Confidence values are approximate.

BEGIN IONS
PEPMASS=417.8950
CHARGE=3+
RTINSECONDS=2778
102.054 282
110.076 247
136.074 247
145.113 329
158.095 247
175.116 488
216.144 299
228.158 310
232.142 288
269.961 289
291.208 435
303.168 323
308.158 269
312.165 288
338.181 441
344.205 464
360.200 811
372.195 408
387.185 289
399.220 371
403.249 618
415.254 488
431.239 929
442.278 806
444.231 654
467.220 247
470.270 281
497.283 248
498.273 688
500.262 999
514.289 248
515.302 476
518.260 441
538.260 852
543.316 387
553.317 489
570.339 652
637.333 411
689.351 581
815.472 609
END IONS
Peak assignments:
| m/z | ion |
|---|---|
| 175.116 | y1 |
| 338.181 | y2 |
| 467.220 | y3 |
| 538.260 | y4 |
| 637.333 | y5 |
| 216.144 | b1 |
| 344.205 | b2 |
| 158.095 | y1-NH3 |
| 498.273 | b4-H2O |
| 399.220 | internal VVAE |
| 102.054 | imm(E) |
| 136.074 | imm(Y) |
Putative peptide: (itraq4)-AQATVVAEYR
Match confidence: 99%
Calculated mass: 1250.6741 Da
Share of listed intensity explained: 28%
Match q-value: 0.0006
Measured neutral mass: 1250.663 Da

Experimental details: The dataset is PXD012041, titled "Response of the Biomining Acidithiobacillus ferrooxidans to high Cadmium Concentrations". The sample analysed here came from Acidithiobacillus ferrooxidans ATCC 53993. Proteolysis: trypsin. What were the spectra measured on? TripleTOF 5600.